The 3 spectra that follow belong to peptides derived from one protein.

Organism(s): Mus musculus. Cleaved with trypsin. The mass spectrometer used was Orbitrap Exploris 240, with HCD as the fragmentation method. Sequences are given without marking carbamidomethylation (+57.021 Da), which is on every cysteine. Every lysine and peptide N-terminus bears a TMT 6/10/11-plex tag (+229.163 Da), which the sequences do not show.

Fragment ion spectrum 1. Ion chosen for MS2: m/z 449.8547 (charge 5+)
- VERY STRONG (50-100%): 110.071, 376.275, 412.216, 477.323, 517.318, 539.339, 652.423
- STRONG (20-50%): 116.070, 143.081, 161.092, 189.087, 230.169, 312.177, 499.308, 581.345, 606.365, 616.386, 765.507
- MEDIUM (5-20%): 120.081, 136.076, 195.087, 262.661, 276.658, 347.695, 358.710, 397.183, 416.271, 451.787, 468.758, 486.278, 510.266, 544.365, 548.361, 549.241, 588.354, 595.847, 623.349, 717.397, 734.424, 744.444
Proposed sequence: GQHAAEIQPLAQSHATK (99%)
Peak assignments: 376.275 = y1; 412.216 = b6^2; 477.323 = y2; 110.071 = Imm-H; 230.169 = tag ion; 312.177 = b4^2; 347.695 = b5^2; 548.361 = y3; 276.658 = b3^2; 397.183 = internal-SHAT; 486.278 = y7^2; 468.758 = b7^2; 623.349 = b4

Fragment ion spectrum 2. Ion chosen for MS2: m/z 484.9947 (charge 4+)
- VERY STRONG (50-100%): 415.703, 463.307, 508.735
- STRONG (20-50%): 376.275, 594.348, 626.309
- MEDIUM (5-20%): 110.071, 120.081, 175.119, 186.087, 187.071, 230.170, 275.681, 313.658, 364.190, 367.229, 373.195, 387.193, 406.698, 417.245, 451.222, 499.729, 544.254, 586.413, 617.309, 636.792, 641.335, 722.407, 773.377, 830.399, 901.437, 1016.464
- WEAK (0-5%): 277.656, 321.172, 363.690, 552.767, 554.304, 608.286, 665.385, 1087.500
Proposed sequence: HSGDFGADAQGAMSK (99%)
Peak assignments: 508.735 = b8^2; 463.307 = y2; 415.703 = b6^2; 594.348 = y3; 376.275 = y1; 626.309 = b4; 451.222 = b7^2; 110.071 = Imm-H; 230.170 = tag ion; 313.658 = b4^2; 120.081 = Imm-F; 722.407 = y5; 544.254 = b9^2; 830.399 = b6; 499.729 = b8-18^2; 387.193 = b5^2; 1016.464 = b8; 773.377 = b5; 901.437 = b7; 636.792 = b11^2; 187.071 = internal-AD; 406.698 = b6-18^2; 186.087 = internal-QG; 367.229 = b1; 665.385 = y4; 608.286 = b10^2; 1087.500 = b9

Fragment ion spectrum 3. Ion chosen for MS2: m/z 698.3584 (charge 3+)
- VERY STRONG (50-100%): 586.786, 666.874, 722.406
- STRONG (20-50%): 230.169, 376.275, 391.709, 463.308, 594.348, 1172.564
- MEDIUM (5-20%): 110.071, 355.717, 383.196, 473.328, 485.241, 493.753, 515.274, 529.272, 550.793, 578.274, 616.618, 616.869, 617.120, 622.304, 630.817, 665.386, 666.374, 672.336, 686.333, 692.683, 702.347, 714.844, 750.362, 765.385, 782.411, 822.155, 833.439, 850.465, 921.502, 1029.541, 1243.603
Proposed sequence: RHSGDFGADAQGAMSK (99%)
Peak assignments: 586.786 = b9^2; 722.406 = y5; 391.709 = b5^2; 463.308 = y2; 594.348 = y3; 230.169 = tag ion; 376.275 = y1; 1172.564 = b9; 665.386 = y4; 714.844 = b12^2; 686.333 = b11^2; 493.753 = b7^2; 782.411 = b5; 921.502 = y7; 622.304 = b10^2; 833.439 = y6-17; 529.272 = b8^2; 850.465 = y6; 578.274 = b9-17^2; 485.241 = b7-17^2; 1243.603 = b10; 765.385 = b5-17; 383.196 = b5-17^2; 750.362 = b13^2; 692.683 = precursor-17^3; 110.071 = Imm-H

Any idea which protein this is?
Myoglobin (Mb, P04247).

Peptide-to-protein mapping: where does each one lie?
GQHAAEIQPLAQSHATK (81-97), RHSGDFGADAQGAMSK (119-134), HSGDFGADAQGAMSK (120-134).

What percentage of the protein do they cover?
That is 33 of 154 residues, so 21%.